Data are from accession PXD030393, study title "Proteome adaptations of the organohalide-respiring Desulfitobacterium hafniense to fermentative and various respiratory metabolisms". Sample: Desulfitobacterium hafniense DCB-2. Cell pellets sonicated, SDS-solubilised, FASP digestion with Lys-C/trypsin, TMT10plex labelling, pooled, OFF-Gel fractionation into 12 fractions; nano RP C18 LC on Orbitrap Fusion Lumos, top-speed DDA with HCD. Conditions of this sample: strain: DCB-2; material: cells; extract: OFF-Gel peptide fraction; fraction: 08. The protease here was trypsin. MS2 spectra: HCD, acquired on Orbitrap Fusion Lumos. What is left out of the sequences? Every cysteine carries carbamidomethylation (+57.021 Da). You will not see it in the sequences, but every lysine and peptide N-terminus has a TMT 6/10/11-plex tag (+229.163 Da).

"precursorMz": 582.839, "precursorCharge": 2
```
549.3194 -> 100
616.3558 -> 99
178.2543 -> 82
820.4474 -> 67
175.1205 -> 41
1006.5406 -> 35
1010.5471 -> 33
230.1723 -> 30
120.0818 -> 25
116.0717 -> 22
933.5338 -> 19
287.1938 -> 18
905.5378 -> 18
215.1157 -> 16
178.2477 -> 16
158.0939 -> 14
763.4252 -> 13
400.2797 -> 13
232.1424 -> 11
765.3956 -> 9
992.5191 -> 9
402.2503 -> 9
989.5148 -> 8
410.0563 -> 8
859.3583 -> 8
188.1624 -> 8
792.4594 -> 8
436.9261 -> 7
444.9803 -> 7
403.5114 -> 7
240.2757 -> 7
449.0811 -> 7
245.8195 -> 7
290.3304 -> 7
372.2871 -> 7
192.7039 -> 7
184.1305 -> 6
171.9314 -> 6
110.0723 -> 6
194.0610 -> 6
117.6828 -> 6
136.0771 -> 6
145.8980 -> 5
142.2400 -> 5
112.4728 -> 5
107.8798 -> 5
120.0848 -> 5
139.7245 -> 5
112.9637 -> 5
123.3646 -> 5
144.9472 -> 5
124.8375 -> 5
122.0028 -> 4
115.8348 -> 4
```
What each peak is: immonium F at 120.08 | y1-NH3 at 158.09 | y1 at 175.12 | y2-NH3 at 215.12 | intact tag at 230.17 | y2 at 232.14 | b1 at 287.19 | a2 at 372.29 | b2 at 400.28 | y4 at 402.25 | y5 at 549.32 | b4 at 616.36 | b5 at 763.43 | y7 at 765.40 | b6 at 820.45 | a7 at 905.54 | b7 at 933.53
Peptide: GLTDFGLGR 99%
Modified residues: only the fixed ones; Matched intensity: 57%; Source protein: DNA polymerase I (polA, B8FU82); Location: 709-717; Protein's organism: Desulfitobacterium hafniense; Residues whose order the peaks leave open: T3-D4